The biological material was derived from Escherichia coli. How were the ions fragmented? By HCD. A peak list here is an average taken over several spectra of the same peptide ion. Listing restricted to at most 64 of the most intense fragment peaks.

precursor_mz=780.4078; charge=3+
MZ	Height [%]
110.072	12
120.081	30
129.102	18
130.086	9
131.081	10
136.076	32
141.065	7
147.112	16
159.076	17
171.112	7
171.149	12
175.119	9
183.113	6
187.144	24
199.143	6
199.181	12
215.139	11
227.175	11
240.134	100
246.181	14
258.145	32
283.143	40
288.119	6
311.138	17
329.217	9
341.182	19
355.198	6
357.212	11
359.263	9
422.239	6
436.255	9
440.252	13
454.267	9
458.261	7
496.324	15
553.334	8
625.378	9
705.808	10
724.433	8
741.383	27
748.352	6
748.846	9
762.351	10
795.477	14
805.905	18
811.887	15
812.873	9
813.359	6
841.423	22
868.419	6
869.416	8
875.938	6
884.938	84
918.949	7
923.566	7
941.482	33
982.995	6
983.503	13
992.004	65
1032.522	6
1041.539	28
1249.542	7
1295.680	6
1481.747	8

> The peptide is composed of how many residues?
Residues: 22.

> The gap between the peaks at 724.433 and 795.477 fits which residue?
The two peaks differ by 71.044; this matches alanine (A), residue mass 71.037.

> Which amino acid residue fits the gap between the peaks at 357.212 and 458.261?
The gap amounts to 101.049; the matching residue is threonine (T) at residue mass 101.048.

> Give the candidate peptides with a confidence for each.
1. GTVVTISAEGEDEQKAVEHLVK	near certain

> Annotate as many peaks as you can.
H immonium	110.072
y_1-H2O	129.102
y_1-NH3	130.086
a_2	131.081
b_2-H2O	141.065
y_1	147.112
b_2	159.076
int AV	171.112
int VV-CO	171.149
int TI-CO	187.144
int VV	199.143
int TI	215.139
b_3-H2O	240.134
y_2	246.181
b_3	258.145
int SAE	288.119
a_4	329.217
b_4	357.212
y_3	359.263
b_5-H2O	440.252
b_5	458.261
y_4	496.324
b_6-H2O	553.334
y_6	724.433
y_13²⁺	741.383
y_7	795.477
y_14²⁺	805.905
y_15²⁺	841.423
y_16-H2O²⁺	875.938
y_16²⁺	884.938
y_8	923.566
y_17²⁺	941.482
y_18-H2O²⁺	982.995
y_18-H2O²⁺ isotope	983.503
y_18²⁺	992.004
y_19²⁺	1041.539
y_13	1481.747

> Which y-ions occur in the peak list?
y1, y2, y3, y4, y6, y7, y8, y13, y14, y15, y16, y17, y18 and y19.